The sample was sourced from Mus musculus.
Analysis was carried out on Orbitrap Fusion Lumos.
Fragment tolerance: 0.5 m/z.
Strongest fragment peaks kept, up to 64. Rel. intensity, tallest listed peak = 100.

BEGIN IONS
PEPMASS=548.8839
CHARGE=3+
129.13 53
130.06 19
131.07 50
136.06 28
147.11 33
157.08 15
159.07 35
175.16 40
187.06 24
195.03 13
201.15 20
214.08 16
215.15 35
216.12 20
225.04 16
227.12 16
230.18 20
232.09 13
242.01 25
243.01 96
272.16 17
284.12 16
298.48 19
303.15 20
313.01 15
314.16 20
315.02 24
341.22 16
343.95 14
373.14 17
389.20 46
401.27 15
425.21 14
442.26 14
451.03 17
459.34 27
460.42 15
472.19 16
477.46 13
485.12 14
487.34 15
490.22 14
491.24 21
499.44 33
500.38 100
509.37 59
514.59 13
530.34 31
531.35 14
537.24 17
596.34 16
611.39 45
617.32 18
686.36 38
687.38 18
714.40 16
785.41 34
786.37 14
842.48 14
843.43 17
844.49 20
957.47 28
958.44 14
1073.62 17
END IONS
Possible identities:
- SASSGAEGDVS[Phospho]SEREP (confidence 75%)
- SASSGAEGDVSS[Phospho]EREP (confidence 15%)
Too few site-determining ions to place the modification firmly.
Protein match: D-aminoacyl-tRNA deacylase 1 (Dtd1, Q9DD18) | Protein's organism: Mus musculus | Observed mass: 1643.630 Da
Peaks accounted for (top candidate): 401.27 -> y3, 530.34 -> y4, 617.32 -> y5, 442.26 -> y7++, 499.44 -> y8++, 159.07 -> b2, 514.59 -> b11++, 227.12 -> y2-H2O, 686.36 -> y6-H3PO4, 785.41 -> y7-H3PO4, 957.47 -> y9-H3PO4, 509.37 -> b12-H3PO4++, 131.07 -> a2, 531.35 -> y4 iso1, 687.38 -> y6-H3PO4 iso1, 786.37 -> y7-H3PO4 iso1, 958.44 -> y9-H3PO4 iso1